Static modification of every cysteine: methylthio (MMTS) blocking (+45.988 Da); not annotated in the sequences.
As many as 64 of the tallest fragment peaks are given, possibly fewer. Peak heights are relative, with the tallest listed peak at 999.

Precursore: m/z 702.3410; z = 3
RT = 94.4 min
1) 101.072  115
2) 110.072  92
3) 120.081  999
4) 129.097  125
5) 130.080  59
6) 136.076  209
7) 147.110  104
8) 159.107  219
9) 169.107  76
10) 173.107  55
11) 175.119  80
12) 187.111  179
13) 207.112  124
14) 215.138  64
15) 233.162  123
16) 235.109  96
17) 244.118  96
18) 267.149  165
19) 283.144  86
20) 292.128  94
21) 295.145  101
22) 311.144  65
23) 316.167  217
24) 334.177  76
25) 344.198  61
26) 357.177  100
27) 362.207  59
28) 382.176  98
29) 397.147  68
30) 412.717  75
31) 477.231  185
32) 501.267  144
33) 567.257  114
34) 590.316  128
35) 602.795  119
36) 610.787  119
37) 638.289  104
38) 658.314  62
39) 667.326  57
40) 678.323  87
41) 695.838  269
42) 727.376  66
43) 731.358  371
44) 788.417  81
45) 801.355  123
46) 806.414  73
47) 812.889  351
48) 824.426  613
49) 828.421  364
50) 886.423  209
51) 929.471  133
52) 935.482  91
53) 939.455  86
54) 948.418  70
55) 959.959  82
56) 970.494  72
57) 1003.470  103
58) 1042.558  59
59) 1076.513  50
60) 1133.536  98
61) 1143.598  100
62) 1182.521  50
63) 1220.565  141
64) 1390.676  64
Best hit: VSFFYAGLSGHDPHLGSADK (near certain)
Theoretical neutral mass: 2104.0014 Da
Mass error: -0.1 ppm
Intensity explained: 65%
Cleavages seen: 16 of 19
Source protein: Transmembrane protein 43 (TMEM43, E1BUH7)
Protein positions: 241-260
Fragment ions:
1) 101.072  115 none
2) 110.072  92 imm(H)
3) 120.081  999 imm(F)
4) 129.097  125 none
5) 130.080  59 none
6) 136.076  209 imm(Y)
7) 147.110  104 y1
8) 159.107  219 none
9) 169.107  76 none
10) 173.107  55 none
11) 175.119  80 none
12) 187.111  179 b2
13) 207.112  124 int. SF-CO
14) 215.138  64 none
15) 233.162  123 none
16) 235.109  96 int. SF
17) 244.118  96 none
18) 267.149  165 int. FF-CO
19) 283.144  86 none
20) 292.128  94 int. YAG
21) 295.145  101 int. FF
22) 311.144  65 none
23) 316.167  217 b3-H2O
24) 334.177  76 b3
25) 344.198  61 none
26) 357.177  100 none
27) 362.207  59 none
28) 382.176  98 int. SFF
29) 397.147  68 int. SGHD
30) 412.717  75 y8 2+
31) 477.231  185 y5
32) 501.267  144 none
33) 567.257  114 none
34) 590.316  128 y6
35) 602.795  119 none
36) 610.787  119 y12 2+
37) 638.289  104 none
38) 658.314  62 none
39) 667.326  57 y13 2+
40) 678.323  87 none
41) 695.838  269 y14 2+
42) 727.376  66 y7
43) 731.358  371 y15 2+
44) 788.417  81 none
45) 801.355  123 none
46) 806.414  73 y8-H2O
47) 812.889  351 y16 2+
48) 824.426  613 y8
49) 828.421  364 none
50) 886.423  209 y17 2+
51) 929.471  133 none
52) 935.482  91 none
53) 939.455  86 y9
54) 948.418  70 none
55) 959.959  82 y18 2+
56) 970.494  72 none
57) 1003.470  103 y19 2+
58) 1042.558  59 none
59) 1076.513  50 y10
60) 1133.536  98 y11
61) 1143.598  100 none
62) 1182.521  50 none
63) 1220.565  141 y12
64) 1390.676  64 y14

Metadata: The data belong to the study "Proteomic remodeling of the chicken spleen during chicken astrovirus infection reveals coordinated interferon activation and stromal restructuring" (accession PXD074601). Biological source: Gallus gallus. Sample details: strain: specific-pathogen-free White Leghorn; material: spleen; time: 4 days post-infection. Proteins were subjected to digestion with trypsin. These spectra were measured on Q Exactive.